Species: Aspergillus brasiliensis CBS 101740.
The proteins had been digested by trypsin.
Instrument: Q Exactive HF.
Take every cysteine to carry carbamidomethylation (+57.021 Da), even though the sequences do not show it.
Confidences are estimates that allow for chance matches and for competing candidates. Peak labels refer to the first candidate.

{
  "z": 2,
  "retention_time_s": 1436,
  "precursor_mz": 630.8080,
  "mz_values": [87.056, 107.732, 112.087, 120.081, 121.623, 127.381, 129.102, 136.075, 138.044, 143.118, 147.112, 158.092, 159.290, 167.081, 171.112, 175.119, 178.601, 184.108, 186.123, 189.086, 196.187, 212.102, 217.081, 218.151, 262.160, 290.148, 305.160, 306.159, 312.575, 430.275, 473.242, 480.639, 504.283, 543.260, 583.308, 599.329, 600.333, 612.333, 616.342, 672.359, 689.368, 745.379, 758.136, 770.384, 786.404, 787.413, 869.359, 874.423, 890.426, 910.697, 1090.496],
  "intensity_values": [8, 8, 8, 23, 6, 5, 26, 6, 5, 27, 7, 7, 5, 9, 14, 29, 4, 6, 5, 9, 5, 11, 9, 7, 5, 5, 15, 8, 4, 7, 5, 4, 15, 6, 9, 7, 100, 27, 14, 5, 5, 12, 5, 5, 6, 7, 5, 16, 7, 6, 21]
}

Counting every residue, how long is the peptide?
The peptide has 12 residues.

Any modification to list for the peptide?
Modifications to report: none.

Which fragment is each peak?
175.12 -> y1 +R | 430.28 -> y4 +ALA | 616.34 -> y6 +GE | 745.38 -> y7 +E | 874.42 -> y8 +E | 1090.50 -> y10 +SE | 171.11 -> b2 +AV | 158.09 -> y1-NH3 | 143.12 -> a2 | 112.09 -> imm R-NH3

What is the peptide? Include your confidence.
AVSEEEGEALAR - 0.99